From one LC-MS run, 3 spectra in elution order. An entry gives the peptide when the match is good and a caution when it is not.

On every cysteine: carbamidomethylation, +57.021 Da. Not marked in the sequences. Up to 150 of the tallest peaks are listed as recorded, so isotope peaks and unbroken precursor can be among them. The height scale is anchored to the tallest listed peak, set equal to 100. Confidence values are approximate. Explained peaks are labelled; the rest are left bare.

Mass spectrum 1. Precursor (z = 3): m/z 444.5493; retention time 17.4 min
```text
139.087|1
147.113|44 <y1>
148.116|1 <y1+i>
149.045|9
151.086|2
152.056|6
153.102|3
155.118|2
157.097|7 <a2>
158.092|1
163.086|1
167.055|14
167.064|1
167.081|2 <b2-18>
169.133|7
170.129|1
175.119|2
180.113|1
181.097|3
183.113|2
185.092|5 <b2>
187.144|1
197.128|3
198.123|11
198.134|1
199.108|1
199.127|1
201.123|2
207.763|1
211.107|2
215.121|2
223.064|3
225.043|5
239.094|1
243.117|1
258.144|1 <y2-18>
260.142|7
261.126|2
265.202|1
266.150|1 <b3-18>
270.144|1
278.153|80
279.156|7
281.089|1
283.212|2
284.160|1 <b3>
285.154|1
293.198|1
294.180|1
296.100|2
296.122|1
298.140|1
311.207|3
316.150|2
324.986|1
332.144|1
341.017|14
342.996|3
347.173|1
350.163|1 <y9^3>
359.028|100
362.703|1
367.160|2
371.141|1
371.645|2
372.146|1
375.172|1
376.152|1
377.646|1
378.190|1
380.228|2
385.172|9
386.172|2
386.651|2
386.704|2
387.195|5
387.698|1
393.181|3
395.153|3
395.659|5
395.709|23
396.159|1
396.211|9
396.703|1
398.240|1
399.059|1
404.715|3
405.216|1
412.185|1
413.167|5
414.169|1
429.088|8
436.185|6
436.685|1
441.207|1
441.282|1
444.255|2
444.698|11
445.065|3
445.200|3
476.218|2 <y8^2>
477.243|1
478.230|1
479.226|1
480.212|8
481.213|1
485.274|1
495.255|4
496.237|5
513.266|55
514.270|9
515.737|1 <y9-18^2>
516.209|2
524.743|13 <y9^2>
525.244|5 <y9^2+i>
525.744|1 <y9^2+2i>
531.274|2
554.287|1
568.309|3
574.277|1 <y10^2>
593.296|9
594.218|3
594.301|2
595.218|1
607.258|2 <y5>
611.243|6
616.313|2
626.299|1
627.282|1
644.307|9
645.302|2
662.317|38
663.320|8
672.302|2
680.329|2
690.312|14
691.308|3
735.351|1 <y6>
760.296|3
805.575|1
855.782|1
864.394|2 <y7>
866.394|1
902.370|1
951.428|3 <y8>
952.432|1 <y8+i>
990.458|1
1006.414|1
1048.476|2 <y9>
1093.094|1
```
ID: SPVPSEKDESEK
P(correct): 0.90
Mods: none

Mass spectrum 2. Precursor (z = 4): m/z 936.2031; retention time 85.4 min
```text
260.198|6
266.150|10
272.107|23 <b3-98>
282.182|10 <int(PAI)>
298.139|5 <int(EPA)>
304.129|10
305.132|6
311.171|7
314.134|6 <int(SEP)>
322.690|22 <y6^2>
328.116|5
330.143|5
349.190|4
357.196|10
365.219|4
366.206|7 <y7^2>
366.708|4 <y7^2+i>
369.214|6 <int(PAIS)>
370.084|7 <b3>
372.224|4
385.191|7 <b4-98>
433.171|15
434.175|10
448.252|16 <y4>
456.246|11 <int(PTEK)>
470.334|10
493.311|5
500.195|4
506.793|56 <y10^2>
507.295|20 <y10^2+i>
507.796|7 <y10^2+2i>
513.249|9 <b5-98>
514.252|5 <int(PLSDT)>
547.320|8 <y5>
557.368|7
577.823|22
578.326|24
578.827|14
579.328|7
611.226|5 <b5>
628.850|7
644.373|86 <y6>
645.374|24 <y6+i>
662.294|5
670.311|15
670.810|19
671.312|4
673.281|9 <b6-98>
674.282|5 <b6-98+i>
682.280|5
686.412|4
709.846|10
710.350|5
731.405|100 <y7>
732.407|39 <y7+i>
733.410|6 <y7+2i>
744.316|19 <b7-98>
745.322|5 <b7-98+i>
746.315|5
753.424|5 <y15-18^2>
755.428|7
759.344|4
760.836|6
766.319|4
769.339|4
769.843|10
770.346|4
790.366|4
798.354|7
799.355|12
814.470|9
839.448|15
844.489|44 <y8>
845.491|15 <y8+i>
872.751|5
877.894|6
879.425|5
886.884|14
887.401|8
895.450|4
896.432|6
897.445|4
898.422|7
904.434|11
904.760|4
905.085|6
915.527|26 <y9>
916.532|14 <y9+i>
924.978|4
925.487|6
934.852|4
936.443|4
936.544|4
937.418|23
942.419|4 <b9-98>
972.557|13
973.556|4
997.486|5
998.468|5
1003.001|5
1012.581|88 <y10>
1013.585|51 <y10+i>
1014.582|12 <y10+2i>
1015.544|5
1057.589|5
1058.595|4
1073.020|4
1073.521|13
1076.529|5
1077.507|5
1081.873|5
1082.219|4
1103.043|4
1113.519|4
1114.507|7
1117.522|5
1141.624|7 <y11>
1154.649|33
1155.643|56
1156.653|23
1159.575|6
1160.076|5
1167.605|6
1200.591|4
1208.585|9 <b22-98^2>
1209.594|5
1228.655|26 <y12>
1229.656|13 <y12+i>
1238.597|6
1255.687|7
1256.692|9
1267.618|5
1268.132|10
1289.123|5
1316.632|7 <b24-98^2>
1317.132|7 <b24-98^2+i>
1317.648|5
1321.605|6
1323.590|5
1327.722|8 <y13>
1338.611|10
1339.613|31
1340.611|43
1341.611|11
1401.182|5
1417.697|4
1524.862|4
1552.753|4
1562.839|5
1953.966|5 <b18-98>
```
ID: AMS[Phospho]LQCAPTEKPLSDTIKS[Phospho]PVVSEPAISPVSSVR
P(correct): 0.60
Runners-up: AMS[Phospho]LQCAPTEKPLS[Phospho]DTIKSPVVSEPAISPVSSVR [0.15]; AMS[Phospho]LQCAPTEKPLSDT[Phospho]IKSPVVSEPAISPVSSVR [0.05]; AMS[Phospho]LQCAPT[Phospho]EKPLSDTIKSPVVSEPAISPVSSVR [0.05]
The peaks do not settle the modification site.

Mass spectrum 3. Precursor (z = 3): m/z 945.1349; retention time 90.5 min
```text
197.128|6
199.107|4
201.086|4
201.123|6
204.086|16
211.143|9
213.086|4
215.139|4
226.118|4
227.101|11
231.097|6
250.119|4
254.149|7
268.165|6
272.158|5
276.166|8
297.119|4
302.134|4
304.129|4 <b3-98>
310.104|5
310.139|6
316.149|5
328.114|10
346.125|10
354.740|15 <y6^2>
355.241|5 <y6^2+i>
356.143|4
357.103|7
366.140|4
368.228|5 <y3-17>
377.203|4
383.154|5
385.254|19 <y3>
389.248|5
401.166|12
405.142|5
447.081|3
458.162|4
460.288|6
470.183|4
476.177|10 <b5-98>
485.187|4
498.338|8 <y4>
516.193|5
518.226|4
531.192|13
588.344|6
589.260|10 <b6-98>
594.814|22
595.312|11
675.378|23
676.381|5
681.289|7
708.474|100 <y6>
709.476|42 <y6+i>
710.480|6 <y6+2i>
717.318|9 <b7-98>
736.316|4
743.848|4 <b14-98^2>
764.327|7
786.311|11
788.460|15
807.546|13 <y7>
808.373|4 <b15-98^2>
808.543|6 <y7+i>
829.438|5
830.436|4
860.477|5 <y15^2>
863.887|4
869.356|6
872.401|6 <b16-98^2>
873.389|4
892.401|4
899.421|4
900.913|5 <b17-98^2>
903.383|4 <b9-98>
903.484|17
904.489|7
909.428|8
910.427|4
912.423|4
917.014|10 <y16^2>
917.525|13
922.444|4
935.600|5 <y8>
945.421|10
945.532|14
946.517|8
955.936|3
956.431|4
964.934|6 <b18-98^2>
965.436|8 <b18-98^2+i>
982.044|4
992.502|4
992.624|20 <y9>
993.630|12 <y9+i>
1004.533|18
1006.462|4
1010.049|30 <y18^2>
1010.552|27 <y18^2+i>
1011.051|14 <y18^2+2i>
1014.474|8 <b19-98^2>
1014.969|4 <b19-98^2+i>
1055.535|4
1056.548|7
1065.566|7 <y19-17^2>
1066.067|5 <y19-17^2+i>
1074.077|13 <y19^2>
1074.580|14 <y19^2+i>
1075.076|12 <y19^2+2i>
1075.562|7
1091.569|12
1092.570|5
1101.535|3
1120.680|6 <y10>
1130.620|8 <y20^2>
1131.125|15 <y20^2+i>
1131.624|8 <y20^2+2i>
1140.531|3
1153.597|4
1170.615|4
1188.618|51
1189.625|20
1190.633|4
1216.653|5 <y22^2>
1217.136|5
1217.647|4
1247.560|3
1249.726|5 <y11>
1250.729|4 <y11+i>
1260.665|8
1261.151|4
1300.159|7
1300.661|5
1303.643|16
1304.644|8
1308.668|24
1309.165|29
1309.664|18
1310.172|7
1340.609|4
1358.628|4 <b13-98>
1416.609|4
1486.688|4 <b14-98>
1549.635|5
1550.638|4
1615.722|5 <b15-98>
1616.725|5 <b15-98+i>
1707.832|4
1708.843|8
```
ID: FSS[Phospho]GDLQGELRDAQEQGQVPILPIR
P(correct): 0.55
Runners-up: FS[Phospho]SGDLQGELRDAQEQGQVPILPIR [0.40]
The peaks do not settle the modification site.

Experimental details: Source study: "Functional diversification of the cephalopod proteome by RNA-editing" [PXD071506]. Organisms in this study: Homo sapiens and Doryteuthis pealeii. The study examines how extensive ADAR-mediated RNA editing (protein recoding) in the squid Doryteuthis pealeii reshapes the proteome, covering protein abundance, stability, subcellular localization, post-translational modifications and enzyme activity. It uses multi-protease abundance proteomics, phosphoproteomics and solvent-shift assays, with follow-up functional work on edited variants of the E3 ligase MARCHF5. Multi-protease digestion for abundance proteomics, phosphopeptide enrichment, and solvent-shift protein stability assays; LC-MS/MS on an Orbitrap Exploris 480. Peptides were generated by digestion with trypsin. Note that the data were acquired on Orbitrap Exploris 480 with HCD fragmentation.